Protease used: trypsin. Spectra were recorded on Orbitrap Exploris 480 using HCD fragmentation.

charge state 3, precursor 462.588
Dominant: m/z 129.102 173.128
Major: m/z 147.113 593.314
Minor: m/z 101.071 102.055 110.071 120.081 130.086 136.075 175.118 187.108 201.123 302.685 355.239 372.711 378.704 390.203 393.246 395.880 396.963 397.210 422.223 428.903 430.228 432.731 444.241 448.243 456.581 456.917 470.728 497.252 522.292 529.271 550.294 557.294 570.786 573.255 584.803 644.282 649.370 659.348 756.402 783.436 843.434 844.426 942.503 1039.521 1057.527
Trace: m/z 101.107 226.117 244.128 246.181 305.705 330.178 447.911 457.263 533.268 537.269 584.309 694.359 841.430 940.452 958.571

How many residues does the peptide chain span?
Peptide length = 12 residues.

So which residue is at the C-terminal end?
It is lysine (K).

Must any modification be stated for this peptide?
No reportable modification.

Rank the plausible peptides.
* TVKDVSPHEFVK 0.90

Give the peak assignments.
K immonium = 101.107 | E immonium = 102.055 | H immonium = 110.071 | F immonium = 120.081 | y1-H2O = 129.102 | y1-NH3 = 130.086 | y1 = 147.113 | a2 = 173.128 | int. VS = 187.108 | b2 = 201.123 | int. KD = 244.128 | y2 = 246.181 | y5++ = 330.178 | y6++ = 378.704 | y3 = 393.246 | y10+++ = 395.880 | y7++ = 422.223 | y11+++ = 428.903 | int. KDVS = 430.228 | b8++ = 432.731 | b4 = 444.241 | parent-H2O+++ = 456.581 | parent-H2O+++ 13C = 456.917 | b9++ = 497.252 | y4 = 522.292 | y9++ = 529.271 | b10++ = 570.786 | y10-H2O++ = 584.309 | y10-NH3++ = 584.803 | y10++ = 593.314 | y5 = 659.348 | y6 = 756.402 | y7 = 843.434 | y8 = 942.503 | y9-H2O = 1039.521 | y9 = 1057.527